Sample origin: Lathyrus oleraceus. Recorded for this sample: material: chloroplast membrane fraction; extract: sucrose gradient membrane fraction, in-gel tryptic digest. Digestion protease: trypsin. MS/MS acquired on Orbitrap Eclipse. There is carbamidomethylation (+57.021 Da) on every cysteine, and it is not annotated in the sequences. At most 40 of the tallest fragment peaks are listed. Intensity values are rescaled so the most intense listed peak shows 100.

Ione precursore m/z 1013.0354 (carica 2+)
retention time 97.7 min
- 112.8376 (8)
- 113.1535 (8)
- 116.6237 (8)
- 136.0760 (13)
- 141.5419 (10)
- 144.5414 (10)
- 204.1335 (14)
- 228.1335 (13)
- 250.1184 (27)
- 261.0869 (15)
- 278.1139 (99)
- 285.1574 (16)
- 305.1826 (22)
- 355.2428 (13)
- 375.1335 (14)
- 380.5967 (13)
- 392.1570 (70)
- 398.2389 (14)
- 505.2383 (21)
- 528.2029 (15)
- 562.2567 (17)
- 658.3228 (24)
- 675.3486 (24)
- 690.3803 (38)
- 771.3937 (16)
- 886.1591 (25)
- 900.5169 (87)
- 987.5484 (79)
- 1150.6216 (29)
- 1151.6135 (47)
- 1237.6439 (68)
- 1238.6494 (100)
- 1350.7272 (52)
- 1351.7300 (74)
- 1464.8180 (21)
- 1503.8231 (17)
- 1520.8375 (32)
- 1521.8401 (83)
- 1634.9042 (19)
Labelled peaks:
- 136.0760: immonium Y
- 204.1335: y2
- 228.1335: internal NI
- 250.1184: a2
- 261.0869: b2-NH3
- 278.1139: b2
- 285.1574: internal NIG
- 305.1826: y3
- 375.1335: b3-NH3
- 392.1570: b3
- 398.2389: internal NIGL
- 505.2383: b4
- 658.3228: b6-NH3
- 675.3486: b6
- 690.3803: y8
- 900.5169: y10
- 987.5484: y11
- 1150.6216: y12
- 1237.6439: y13
- 1238.6494: y13 13C
- 1350.7272: y14
- 1351.7300: y14 13C
- 1520.8375: y16
Matches:
#1 NYNIGLLSYSPLGGGTLTGK | 0.99
Mods: none; Precursor mass error: -0.8 ppm; Cleavages seen: 11 of 19; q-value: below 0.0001; Source protein: NADP-dependent oxidoreductase domain-containing protein (KIW84_063352, A0A9D4W998); Position in protein: 289-308; Order not fixed by the main ion series: N1-Y2, G5-L6, P11-L12, G13-L17, G19-K20